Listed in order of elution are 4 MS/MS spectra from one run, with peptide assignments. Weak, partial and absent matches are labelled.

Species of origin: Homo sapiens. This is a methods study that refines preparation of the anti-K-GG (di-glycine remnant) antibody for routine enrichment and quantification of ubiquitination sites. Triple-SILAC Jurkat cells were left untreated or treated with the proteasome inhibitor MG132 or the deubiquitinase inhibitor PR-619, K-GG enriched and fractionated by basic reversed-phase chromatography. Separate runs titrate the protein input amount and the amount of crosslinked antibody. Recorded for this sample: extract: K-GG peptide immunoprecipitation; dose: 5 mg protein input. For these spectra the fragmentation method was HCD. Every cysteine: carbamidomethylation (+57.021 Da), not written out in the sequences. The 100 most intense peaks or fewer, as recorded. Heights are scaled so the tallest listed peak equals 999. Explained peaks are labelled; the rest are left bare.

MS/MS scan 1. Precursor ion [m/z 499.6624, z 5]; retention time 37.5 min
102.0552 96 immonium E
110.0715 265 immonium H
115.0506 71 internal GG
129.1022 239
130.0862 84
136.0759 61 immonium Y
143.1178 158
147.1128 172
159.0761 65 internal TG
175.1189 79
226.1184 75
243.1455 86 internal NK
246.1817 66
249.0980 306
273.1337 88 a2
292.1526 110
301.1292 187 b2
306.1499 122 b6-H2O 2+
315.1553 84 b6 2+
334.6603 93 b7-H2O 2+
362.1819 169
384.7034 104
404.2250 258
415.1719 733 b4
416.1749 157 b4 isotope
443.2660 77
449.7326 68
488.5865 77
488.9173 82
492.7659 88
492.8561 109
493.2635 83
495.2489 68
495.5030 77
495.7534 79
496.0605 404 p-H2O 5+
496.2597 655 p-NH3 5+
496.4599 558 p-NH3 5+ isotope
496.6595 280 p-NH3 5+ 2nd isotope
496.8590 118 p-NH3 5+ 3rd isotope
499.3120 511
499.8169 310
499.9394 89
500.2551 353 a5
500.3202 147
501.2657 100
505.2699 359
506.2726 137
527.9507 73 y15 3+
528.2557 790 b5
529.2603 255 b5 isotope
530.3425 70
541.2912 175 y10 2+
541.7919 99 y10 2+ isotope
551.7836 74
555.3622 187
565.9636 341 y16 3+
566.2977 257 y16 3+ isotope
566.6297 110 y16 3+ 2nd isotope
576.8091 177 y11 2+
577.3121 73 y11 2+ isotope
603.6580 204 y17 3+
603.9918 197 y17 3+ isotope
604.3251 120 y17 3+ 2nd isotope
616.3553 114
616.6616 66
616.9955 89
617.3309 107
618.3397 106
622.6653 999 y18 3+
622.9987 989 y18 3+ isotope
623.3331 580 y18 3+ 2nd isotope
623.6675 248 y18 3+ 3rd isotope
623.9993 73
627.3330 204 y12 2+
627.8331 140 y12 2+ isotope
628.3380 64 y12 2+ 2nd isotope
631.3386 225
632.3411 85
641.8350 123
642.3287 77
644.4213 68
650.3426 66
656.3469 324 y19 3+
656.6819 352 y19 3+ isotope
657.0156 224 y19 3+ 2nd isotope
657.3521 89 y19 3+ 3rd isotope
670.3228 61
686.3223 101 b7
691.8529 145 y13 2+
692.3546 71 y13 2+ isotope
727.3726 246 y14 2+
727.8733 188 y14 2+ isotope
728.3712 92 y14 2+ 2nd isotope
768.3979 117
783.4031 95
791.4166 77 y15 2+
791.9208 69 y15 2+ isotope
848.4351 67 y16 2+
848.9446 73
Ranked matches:
1. HYGGLTGLNKAETAAKHGEAQ[+0.9840]VKI - fairly confident, 90%
Modifications: deamidation on Q21

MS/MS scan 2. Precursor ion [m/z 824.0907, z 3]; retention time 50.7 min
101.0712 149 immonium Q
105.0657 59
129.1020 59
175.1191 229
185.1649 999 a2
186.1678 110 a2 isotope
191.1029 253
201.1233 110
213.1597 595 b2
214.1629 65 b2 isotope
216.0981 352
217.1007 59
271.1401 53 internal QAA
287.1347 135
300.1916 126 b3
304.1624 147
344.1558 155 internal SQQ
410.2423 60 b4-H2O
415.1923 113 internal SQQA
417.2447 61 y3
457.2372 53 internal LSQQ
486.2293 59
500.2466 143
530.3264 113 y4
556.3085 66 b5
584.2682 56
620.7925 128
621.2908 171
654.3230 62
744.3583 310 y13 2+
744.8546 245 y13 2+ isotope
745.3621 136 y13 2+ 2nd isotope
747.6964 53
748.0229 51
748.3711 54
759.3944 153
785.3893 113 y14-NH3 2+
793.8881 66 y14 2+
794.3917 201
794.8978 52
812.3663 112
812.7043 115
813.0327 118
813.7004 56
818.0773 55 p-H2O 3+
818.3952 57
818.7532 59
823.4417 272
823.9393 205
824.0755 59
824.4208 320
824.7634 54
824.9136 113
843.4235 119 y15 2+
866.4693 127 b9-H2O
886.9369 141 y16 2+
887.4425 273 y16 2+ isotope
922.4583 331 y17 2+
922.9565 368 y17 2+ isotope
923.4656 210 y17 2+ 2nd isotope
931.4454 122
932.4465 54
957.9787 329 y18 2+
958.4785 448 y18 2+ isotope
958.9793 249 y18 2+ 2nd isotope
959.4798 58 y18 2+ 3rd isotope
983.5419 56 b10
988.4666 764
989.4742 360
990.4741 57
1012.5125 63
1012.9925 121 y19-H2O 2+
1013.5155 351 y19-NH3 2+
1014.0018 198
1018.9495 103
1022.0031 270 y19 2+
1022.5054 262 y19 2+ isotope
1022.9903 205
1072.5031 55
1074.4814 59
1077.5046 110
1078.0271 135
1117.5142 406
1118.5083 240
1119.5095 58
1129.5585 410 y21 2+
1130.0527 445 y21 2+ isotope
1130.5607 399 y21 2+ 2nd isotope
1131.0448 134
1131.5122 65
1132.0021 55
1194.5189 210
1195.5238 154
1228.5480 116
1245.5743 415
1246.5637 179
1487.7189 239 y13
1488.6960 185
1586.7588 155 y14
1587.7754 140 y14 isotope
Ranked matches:
1. VLSQQAASVVKQ[+0.9840]EGGDNDLIERI - tentative, 50%
2. VLSQQAASVVKQEGGDN[+0.9840]DLIERI - tentative, 40%
The site of the modification is ambiguous.

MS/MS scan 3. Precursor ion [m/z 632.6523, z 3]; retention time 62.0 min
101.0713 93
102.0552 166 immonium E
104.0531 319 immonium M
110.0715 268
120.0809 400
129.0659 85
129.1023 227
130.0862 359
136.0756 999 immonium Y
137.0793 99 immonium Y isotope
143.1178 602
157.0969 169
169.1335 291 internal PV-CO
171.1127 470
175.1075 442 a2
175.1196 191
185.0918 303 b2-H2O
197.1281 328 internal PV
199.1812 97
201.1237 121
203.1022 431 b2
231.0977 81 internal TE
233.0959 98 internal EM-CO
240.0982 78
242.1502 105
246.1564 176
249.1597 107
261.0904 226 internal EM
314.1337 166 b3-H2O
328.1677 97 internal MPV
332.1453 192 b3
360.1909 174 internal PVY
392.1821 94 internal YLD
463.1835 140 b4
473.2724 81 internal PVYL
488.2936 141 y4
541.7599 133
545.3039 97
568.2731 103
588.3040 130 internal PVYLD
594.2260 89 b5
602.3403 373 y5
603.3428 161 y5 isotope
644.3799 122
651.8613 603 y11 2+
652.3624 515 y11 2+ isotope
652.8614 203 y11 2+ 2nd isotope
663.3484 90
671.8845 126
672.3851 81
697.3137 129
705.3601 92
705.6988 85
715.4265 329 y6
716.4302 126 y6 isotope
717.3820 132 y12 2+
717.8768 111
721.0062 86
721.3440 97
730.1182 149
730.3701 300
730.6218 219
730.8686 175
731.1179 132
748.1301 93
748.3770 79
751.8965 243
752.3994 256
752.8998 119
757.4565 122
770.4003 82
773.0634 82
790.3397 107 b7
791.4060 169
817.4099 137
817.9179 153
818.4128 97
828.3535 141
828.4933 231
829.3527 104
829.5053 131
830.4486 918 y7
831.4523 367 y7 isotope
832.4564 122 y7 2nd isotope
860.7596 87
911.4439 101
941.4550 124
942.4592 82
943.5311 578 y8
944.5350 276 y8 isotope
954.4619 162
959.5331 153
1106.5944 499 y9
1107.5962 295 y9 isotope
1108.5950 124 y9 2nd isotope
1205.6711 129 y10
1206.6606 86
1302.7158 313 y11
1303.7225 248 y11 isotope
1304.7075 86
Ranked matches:
1. TTEMMPVYLDLNKARN - confident, 99%
Modifications: none

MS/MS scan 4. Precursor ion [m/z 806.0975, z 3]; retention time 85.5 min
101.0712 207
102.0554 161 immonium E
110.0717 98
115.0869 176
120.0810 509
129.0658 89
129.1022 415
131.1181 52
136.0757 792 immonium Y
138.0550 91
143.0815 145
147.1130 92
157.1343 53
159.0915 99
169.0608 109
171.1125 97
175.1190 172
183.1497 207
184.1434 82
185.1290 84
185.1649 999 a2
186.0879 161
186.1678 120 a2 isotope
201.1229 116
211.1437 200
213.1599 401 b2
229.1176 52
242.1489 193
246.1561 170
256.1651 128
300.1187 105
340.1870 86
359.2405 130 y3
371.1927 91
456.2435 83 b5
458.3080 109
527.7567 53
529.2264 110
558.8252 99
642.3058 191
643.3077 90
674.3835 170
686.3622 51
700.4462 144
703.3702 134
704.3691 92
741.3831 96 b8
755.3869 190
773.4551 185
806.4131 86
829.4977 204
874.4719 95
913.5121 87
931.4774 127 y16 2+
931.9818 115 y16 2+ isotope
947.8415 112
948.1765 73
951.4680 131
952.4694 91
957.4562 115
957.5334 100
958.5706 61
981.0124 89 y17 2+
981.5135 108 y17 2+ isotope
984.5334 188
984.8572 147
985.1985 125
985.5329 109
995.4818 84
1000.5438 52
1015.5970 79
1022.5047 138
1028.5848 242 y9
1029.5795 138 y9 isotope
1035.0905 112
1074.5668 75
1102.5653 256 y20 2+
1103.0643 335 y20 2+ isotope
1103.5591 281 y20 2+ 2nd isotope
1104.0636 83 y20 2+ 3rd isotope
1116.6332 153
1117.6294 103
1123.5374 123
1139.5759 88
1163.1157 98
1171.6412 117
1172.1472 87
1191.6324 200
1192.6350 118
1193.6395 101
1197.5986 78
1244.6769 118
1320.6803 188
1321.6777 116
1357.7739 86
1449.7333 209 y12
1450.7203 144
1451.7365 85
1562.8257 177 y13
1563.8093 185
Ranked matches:
1. VLGGEVDALLEEYAQ[+0.9840]EKVLARL - fairly confident, 90%
Modifications: deamidation on Q15